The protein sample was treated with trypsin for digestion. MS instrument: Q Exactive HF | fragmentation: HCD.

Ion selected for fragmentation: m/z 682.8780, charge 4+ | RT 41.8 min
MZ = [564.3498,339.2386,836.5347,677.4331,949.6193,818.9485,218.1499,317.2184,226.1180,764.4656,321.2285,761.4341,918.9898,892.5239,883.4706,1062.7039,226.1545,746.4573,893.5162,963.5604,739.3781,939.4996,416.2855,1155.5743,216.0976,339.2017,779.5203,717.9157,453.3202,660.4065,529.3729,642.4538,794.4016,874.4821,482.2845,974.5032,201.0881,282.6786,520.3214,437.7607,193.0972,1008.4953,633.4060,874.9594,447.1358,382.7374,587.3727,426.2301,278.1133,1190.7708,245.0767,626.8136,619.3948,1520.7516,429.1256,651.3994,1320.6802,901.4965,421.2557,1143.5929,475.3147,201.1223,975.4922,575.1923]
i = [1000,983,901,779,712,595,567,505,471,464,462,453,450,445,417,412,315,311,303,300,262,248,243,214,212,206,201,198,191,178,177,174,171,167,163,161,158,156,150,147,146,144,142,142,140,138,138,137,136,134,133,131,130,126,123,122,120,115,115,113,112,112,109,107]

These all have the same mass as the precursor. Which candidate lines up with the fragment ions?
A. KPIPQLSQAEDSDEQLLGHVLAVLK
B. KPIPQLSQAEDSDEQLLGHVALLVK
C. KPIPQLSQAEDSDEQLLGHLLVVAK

The answer is C. How many b and y ions does each candidate match? 24 for A, 24 for B and 28 for C.

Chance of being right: 99%
Identified fragments:
| m/z | ion |
|---|---|
| 201.0881 | internal AE |
| 201.1223 | y2-NH3 |
| 216.0976 | internal SQ |
| 218.1499 | y2 |
| 226.1180 | internal PQ |
| 226.1545 | b2 |
| 245.0767 | internal ED |
| 282.6786 | b5++ |
| 317.2184 | y3 |
| 321.2285 | b3-H2O |
| 339.2017 | internal IPQ |
| 339.2386 | b3 |
| 382.7374 | b7++ |
| 416.2855 | y4 |
| 421.2557 | internal LLGH |
| 437.7607 | b8-H2O++ |
| 447.1358 | internal EDSD |
| 475.3147 | y9++ |
| 482.2845 | b9++ |
| 529.3729 | y5 |
| 564.3498 | b5 |
| 587.3727 | y11-NH3++ |
| 642.4538 | y6 |
| 651.3994 | y12-H2O++ |
| 660.4065 | y12++ |
| 677.4331 | b6 |
| 717.9157 | y13++ |
| 746.4573 | b7-H2O |
| 761.4341 | y14++ |
| 764.4656 | b7 |
| 779.5203 | y7 |
| 818.9485 | y15++ |
| 836.5347 | y8 |
| 874.9594 | y16-NH3++ |
| 883.4706 | y16++ |
| 892.5239 | b8 |
| 918.9898 | y17++ |
| 949.6193 | y9 |
| 963.5604 | b9 |
| 974.5032 | y18-NH3++ |
| 975.4922 | b18++ |
| 1062.7039 | y10 |
| 1190.7708 | y11 |